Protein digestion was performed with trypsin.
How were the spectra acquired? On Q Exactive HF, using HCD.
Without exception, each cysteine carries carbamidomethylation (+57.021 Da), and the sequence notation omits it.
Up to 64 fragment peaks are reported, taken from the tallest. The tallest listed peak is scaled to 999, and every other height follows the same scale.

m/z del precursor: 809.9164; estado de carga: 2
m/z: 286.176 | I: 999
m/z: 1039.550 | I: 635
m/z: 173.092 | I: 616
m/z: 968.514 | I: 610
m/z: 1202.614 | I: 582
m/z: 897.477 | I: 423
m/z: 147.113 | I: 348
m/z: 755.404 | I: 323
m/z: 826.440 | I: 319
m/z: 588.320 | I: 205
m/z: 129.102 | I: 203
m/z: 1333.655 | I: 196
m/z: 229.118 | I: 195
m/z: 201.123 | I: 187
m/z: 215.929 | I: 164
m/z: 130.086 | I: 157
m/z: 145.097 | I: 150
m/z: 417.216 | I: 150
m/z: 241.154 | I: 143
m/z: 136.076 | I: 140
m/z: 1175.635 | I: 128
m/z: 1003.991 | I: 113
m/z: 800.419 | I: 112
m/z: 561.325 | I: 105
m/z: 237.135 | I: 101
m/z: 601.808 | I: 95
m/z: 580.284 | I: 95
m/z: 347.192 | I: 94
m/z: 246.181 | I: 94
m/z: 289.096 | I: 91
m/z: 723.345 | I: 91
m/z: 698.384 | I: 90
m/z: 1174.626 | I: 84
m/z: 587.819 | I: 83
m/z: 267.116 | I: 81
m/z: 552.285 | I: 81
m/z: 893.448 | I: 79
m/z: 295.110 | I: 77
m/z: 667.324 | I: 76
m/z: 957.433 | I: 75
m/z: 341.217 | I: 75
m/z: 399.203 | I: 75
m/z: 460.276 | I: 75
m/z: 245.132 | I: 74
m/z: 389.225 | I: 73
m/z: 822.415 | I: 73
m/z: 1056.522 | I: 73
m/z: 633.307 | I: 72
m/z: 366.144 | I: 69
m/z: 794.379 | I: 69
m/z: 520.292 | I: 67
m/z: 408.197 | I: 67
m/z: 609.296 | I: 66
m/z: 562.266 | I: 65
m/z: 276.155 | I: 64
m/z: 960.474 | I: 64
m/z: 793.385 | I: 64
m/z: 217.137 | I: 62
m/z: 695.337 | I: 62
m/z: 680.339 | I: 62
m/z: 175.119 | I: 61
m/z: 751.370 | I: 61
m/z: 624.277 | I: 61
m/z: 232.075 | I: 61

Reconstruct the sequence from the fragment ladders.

Precursor m/z = 809.9164, charge = 2+, neutral mass = 1617.818 Da.

Series: y; read from: C-terminus; start: water plus a proton (19.018):
y1 147.113: +128.095 = K
y2 246.181: +99.068 = V
y4 460.276: +214.095 = a gap (could be D + V, in either order)
y5 561.325: +101.049 = T
y6 698.384: +137.059 = H
y7 755.404: +57.020 = G
y8 826.440: +71.036 = A
y9 897.477: +71.037 = A
y10 968.514: +71.037 = A
y11 1039.550: +71.036 = A
y12 1202.614: +163.064 = Y
y13 1333.655: +131.041 = M
MH+ minus the last y ion: 285.17 = a gap that this step does not resolve

b series | from N-terminus | start H+ (1.007):
b2 173.092: +172.085 = a gap (could be A + T, in either order)
b3 286.176: +113.084 = L/I
b4 417.216: +131.040 = M
b5 580.284: +163.068 = Y
b 793.385: +213.101 = a gap (could be N + V, in either order)

Reading, N- to C-terminus: {172.085}LMYAAAAGHT{214.095}VK (unresolved stretches are given as masses). Any L could be I.

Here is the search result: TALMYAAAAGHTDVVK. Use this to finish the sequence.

172.085 = TA (calculated 172.085)
214.095 = DV (calculated 214.095)
Total: 1617.818 Da calculated, 1617.818 Da from the precursor.

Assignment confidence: 0.99
Annotated peaks:
m/z 129.102: y1-H2O
m/z 130.086: y1-NH3
m/z 136.076: imm Y
m/z 145.097: a2
m/z 147.113: y1
m/z 173.092: b2
m/z 217.137: int LM-CO
m/z 245.132: int LM
m/z 246.181: y2
m/z 267.116: int MY-CO
m/z 286.176: b3
m/z 295.110: int MY
m/z 399.203: b4-H2O
m/z 408.197: int LMY
m/z 417.216: b4
m/z 460.276: y4
m/z 552.285: a5
m/z 561.325: y5
m/z 562.266: b5-H2O
m/z 580.284: b5
m/z 601.808: y12++
m/z 633.307: b6-H2O
m/z 698.384: y6
m/z 755.404: y7
m/z 793.385: b8
m/z 826.440: y8
m/z 897.477: y9
m/z 968.514: y10
m/z 1039.550: y11
m/z 1202.614: y12
m/z 1333.655: y13